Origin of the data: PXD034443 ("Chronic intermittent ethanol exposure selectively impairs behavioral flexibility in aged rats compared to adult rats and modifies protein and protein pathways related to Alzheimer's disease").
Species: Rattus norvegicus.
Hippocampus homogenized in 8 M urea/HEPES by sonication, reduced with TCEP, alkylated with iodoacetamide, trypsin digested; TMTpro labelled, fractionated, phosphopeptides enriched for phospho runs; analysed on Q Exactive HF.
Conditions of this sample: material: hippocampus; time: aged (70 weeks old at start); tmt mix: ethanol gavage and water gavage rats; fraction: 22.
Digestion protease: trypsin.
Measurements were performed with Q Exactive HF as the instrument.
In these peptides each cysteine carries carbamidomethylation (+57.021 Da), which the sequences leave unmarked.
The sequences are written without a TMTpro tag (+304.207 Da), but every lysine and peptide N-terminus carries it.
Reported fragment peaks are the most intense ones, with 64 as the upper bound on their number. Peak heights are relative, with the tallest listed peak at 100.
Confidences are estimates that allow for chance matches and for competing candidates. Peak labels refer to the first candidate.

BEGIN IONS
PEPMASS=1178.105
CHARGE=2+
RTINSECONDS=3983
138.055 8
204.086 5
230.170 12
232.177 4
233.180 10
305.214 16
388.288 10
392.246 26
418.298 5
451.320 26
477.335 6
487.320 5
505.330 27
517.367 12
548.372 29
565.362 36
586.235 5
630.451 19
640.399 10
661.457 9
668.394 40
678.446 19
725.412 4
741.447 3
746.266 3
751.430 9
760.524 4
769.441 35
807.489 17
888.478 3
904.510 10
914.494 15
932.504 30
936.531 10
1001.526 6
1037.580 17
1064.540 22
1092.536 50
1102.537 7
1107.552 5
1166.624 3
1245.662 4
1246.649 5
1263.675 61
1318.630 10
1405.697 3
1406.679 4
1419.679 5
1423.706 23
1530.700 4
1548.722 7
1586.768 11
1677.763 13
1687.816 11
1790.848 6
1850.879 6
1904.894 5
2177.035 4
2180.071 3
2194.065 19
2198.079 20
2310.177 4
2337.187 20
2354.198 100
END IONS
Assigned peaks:
  1263.675 y8
  1092.536 b6
  668.394 b3
  565.362 y2
  769.441 b4
  932.504 b5
  505.330 b2
  392.246 b1
  451.320 y1
  1423.706 y9
  1064.540 a6
  678.446 y3
  807.489 y4
  1037.580 y6
  305.214 whole tag
  914.494 b5-H2O
  1677.763 b11
  1586.768 y10
  1687.816 y11
  904.510 a5
  936.531 y5
  1318.630 b8
  640.399 a3
  751.430 b4-H2O
  1548.722 b10
  1790.848 b12
  1850.879 y12
  477.335 a2
  1419.679 b9
  487.320 b2-H2O
  586.235 internal PETEE
  1246.649 y8-NH3
  1904.894 b13
  1245.662 y8-H2O
  1530.700 b10-H2O
  1406.679 y9-NH3
  1166.624 y7
  741.447 a4
  1405.697 y9-H2O
Call: SLYTYCPETEEINK (confidence 0.99)
Modifications: only the fixed ones; Elemental formula: C92[13C]14H165N19[15N]4O34S; Monoisotopic mass: 2354.1961 Da; Intensity explained: 65%; Cleavages seen: 13 of 13; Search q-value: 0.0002; Species: Rattus norvegicus; Observed mass: 2354.195 Da; Stretches of unproven order: none